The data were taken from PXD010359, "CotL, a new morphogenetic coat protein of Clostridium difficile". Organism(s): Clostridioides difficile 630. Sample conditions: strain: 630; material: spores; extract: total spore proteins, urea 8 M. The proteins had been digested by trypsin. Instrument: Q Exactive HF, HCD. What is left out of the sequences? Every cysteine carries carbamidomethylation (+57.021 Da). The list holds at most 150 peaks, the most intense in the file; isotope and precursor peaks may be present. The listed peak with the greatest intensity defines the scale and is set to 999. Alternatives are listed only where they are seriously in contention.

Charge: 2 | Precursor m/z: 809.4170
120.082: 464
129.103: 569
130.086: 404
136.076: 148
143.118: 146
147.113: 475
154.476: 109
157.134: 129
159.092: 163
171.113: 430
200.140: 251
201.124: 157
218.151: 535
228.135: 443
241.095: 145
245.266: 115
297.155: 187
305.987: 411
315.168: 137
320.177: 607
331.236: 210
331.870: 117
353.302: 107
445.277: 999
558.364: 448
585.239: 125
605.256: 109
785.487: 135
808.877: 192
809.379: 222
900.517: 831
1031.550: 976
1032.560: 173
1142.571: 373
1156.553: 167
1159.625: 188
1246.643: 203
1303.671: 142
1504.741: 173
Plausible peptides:
1. IGGSGSQMDNLINLAK, secure
Modified residues: none; Chemical formula: C67H116N20O24S; Source protein: Glycosyl transferase, group 1 (CD630_27700, Q183K4); Species: Clostridioides difficile; Residues whose order the peaks leave open: N10-L11
Matched peaks:
445.277,y4
1031.550,y9
900.517,y8
129.103,y1-H2O
218.151,y2
147.113,y1
558.364,y5
228.135,b3
171.113,b2
130.086,y1-NH3
1142.571,y10-NH3
200.140,a3
331.236,y3
1246.643,y11
1159.625,y10
297.155,b4-H2O
1032.560,y9 13C
1504.741,y15
1156.553,b12-NH3
201.124,y2-NH3
143.118,a2
1303.671,y12
315.168,b4
785.487,y7